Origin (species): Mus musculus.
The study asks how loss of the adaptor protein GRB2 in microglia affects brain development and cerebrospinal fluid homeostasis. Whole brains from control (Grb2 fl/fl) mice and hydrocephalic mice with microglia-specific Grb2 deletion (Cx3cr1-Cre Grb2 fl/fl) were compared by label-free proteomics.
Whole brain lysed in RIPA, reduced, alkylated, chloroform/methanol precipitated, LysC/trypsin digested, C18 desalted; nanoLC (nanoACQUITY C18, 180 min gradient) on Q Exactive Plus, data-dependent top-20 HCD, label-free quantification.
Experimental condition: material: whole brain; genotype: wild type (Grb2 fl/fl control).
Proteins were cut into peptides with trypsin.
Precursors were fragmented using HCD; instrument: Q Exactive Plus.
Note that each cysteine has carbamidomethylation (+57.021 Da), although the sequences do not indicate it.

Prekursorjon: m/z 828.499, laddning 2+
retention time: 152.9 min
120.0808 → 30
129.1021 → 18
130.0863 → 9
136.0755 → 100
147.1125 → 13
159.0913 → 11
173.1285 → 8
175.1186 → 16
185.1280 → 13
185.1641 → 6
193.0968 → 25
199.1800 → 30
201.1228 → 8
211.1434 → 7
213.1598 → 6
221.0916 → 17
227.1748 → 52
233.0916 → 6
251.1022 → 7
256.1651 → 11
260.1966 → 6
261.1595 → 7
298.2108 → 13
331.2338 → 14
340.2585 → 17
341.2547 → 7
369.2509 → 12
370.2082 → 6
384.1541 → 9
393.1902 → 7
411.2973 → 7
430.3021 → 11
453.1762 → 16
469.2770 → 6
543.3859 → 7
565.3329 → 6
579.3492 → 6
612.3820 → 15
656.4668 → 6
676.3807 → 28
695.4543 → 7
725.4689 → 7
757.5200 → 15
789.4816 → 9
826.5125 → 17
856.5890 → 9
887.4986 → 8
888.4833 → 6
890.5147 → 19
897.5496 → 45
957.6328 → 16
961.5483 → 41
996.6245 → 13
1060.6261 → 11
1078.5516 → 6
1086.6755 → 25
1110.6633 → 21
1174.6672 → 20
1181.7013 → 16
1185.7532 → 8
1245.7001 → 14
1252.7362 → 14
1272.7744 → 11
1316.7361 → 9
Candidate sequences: {"LLLAANVATLGLLM(+15.99)AR": "near certain"}
Modifications: oxidation on M14 | Share of listed intensity explained: 49% | Measured neutral mass: 1654.983 Da | Order not shown by the fragments: T9-L10, G11-L13, M14-A15
Marked peaks:
175.12,y1
393.19,y3
676.38,y6
890.51,y8
961.55,y9
1060.63,y10
1174.67,y11
1245.70,y12
1316.74,y13
227.17,b2
340.26,b3
411.30,b4
695.45,b7
612.38,y6-CH4SO
725.47,y7-CH4SO
826.51,y8-CH4SO
897.55,y9-CH4SO
996.62,y10-CH4SO
1110.66,y11-CH4SO
1181.70,y12-CH4SO
1252.74,y13-CH4SO
579.35,b6-NH3
199.18,a2
256.17,int. LAA
298.21,int. LLA
369.25,int. LLAA
370.21,int. LAAN